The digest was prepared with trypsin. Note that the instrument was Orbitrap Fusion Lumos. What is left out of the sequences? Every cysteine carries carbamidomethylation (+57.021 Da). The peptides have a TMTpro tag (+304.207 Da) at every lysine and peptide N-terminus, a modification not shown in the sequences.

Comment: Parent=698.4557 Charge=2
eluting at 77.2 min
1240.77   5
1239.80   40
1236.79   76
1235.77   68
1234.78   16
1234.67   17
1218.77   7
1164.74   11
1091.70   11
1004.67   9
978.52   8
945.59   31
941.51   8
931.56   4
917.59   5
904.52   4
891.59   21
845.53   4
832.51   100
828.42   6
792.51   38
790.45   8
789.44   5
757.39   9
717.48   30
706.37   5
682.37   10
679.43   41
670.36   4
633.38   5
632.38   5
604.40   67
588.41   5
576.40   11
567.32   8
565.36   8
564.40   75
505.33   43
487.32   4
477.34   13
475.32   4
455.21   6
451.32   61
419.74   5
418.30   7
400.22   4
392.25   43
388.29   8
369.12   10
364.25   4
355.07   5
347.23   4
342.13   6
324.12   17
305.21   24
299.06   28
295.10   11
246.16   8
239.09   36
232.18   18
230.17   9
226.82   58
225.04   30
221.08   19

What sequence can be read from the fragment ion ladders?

With m/z 698.4557 and charge 2+, the precursor has a neutral mass of 1394.897 Da.

y ions: C-terminus first, starting mass water plus a proton (19.018):
y1 451.32: +432.30 = K(+304.21)
y2 564.40: +113.08 = L/I
y3 679.43: +115.03 = D
y4 792.51: +113.08 = L/I
y5 891.59: +99.08 = V
y6 1004.67: +113.08 = L/I
End of the y ladder to MH+: 391.23 = S with the terminal +304.21

b series, N-terminal residue first, counted from a proton (1.007):
b1 392.25: +391.24 = S with the terminal +304.21
b2 505.33: +113.08 = L/I
b3 604.40: +99.07 = V
b4 717.48: +113.08 = L/I
b5 832.51: +115.03 = D
b6 945.59: +113.08 = L/I
Taking water and the last b ion from MH+ leaves 432.30 = K(+304.21)

The peptide in the match is SLVLDIK, at 1394.899 Da by calculation. These steps cannot tell L from I.

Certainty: 99%
Fragment matches: intact tag (305.21), a1 (364.25), b1 (392.25), y1 (451.32), a2 (477.34), b2-H2O (487.32), b2 (505.33), y2 (564.40), a3 (576.40), b3 (604.40), y3 (679.43), b4 (717.48), y4 (792.51), b5 (832.51), y5 (891.59), a6 (917.59), b6 (945.59), y6 (1004.67)